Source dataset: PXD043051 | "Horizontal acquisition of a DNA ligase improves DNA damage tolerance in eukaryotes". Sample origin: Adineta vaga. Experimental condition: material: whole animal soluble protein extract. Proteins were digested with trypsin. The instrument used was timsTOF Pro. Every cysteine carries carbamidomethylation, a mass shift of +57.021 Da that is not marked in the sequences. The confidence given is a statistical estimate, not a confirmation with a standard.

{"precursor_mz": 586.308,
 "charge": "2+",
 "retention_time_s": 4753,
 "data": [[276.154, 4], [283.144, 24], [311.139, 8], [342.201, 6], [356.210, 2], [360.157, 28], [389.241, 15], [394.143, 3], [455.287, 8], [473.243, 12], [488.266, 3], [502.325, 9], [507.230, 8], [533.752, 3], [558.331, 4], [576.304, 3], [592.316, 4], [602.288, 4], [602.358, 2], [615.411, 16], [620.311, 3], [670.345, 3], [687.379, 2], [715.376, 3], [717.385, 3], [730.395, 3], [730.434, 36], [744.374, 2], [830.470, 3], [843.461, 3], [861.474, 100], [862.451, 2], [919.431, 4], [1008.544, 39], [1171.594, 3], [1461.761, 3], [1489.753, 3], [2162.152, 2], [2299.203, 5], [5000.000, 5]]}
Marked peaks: y2 = 276.154, a2 = 283.144, b2 = 311.139, DLL internal = 342.201, MDL internal = 360.157, y3 = 389.241, FMD internal = 394.143, DLLL internal = 455.287, MDLL internal = 473.243, y4 = 502.325, FMDL internal = 507.230, y5 = 615.411, y6 = 730.434, y7-H2O = 843.461, y7 = 861.474, y8 = 1008.544
Best match: YFMDLLLEK [99%]
Modifications: none; Calculated mass: 1170.5995 Da; Bonds covered: 7 of 8; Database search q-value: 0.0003; Precursor neutral mass: 1170.601 Da; Order not shown by the fragments: E8-K9